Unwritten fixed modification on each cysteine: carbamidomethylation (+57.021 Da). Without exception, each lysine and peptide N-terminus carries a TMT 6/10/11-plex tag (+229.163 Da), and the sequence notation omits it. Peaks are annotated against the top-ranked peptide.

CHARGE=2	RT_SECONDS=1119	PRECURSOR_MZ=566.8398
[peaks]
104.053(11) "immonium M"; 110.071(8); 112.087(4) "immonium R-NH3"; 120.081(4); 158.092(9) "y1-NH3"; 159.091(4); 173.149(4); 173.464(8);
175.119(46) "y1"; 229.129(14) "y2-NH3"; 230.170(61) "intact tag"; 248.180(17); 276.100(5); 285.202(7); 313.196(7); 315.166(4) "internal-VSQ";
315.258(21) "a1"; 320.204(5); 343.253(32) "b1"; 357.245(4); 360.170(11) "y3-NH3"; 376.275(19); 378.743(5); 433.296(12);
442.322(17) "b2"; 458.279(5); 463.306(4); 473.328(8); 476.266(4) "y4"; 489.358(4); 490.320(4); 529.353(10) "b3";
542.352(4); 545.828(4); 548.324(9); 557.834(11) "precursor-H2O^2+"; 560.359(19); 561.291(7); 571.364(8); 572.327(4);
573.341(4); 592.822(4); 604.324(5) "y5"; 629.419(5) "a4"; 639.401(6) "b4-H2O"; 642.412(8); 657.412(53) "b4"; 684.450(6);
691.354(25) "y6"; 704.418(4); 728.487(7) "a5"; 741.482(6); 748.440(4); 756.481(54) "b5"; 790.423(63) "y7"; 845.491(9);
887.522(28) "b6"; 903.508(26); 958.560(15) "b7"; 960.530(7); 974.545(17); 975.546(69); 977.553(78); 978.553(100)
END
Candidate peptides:
- IVSQVMAR (0.99)
PTMs: only the fixed ones
Elemental formula: C46[13C]4H90N13[15N]O13S
Calculated mass: 1131.6637 Da
Precursor error: +1.2 ppm
Bonds covered: 7 of 7
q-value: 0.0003
Measured neutral mass: 1131.665 Da
Residues the ladder does not order: none

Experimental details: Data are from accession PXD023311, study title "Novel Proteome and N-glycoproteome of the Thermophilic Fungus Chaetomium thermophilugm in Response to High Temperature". The sample derives from Thermochaetoides thermophila. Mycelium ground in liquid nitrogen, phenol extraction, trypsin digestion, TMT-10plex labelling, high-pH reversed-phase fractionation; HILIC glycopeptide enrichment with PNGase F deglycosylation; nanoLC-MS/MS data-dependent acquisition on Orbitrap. Sample conditions: strain: CGMCC 3.17990; material: mycelium; medium: CCM medium; time: 3 days growth; temperature: 30, 50 and 55 °C mixed in one TMT set; fraction: 13. Proteolysis was carried out with trypsin. Run on Q Exactive Plus, fragmented with HCD.